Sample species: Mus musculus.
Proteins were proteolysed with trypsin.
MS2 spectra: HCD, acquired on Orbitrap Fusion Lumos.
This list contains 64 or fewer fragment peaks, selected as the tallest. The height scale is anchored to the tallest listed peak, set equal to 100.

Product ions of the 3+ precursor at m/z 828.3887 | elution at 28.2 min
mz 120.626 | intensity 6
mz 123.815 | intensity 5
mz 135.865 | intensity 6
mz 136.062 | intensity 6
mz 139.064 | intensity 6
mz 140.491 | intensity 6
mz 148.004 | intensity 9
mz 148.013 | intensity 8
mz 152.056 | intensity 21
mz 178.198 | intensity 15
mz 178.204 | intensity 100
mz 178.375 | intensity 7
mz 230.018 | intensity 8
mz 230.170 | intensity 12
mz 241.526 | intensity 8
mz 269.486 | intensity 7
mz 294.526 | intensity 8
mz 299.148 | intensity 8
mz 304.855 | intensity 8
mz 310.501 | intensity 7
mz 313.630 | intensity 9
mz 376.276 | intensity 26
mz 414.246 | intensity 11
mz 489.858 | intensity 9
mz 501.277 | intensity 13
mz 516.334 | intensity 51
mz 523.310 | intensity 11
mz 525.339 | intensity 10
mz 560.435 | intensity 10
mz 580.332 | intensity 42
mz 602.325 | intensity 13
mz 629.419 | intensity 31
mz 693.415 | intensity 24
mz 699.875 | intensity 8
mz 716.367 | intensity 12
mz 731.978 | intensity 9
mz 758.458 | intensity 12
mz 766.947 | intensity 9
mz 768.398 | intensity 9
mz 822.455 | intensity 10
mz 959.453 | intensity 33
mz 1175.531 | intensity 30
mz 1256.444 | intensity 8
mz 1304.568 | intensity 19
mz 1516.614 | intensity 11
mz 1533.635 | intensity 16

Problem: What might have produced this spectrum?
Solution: RASVSTNQDTDENDQELGM[+15.9949]K[+229.1629]
P(correct): 0.99

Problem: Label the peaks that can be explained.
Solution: {"y1+": 376.276, "y2+": 523.310, "y3+": 580.332, "y4+": 693.415, "y5+": 822.455, "b4+": 414.246, "b5+": 501.277, "b6+": 602.325, "b7+": 716.367, "b9+": 959.453, "b11+": 1175.531, "b12+": 1304.568, "b14+": 1533.635, "y3-CH4SO+": 516.334, "y4-CH4SO+": 629.419, "y5-CH4SO+": 758.458, "b14-NH3+": 1516.614, "tag ion": 230.170}